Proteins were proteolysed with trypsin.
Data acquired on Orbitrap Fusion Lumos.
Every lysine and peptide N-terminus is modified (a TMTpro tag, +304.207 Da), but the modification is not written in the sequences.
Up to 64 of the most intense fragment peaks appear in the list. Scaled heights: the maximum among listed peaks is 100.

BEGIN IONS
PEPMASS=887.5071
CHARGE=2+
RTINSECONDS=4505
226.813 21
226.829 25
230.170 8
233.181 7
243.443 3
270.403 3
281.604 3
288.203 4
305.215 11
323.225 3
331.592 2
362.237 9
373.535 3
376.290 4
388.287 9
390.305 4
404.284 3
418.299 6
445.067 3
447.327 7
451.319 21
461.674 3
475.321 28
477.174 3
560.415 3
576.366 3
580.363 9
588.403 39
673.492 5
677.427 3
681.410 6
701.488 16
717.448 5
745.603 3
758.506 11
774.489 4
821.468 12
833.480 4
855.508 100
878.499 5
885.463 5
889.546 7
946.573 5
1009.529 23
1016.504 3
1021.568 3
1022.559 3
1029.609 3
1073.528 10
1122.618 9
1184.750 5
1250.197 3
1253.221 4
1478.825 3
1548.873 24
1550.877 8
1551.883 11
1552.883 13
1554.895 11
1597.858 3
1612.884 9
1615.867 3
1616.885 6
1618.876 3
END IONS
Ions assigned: [(305.22, "intact tag"), (362.24, "b1"), (447.33, "a2"), (451.32, "y1"), (475.32, "b2"), (560.42, "a3"), (580.36, "y2"), (588.40, "b3"), (673.49, "a4"), (681.41, "y3"), (701.49, "b4"), (758.51, "b5"), (821.47, "y5-CH4SO"), (855.51, "prec-CH4SO 2+"), (878.50, "prec-H2O 2+"), (885.46, "y5"), (889.55, "b6"), (946.57, "b7"), (1009.53, "y7-CH4SO"), (1016.50, "y6"), (1029.61, "b8-CH4SO"), (1073.53, "y7"), (1122.62, "y8-CH4SO")]
First choice: GLLIGMGM(ox)TEK - confident
Mods: oxidation on M8
Share of listed intensity explained: 58%
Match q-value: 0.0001
Observed mass: 1773.000 Da
Order taken from the database: none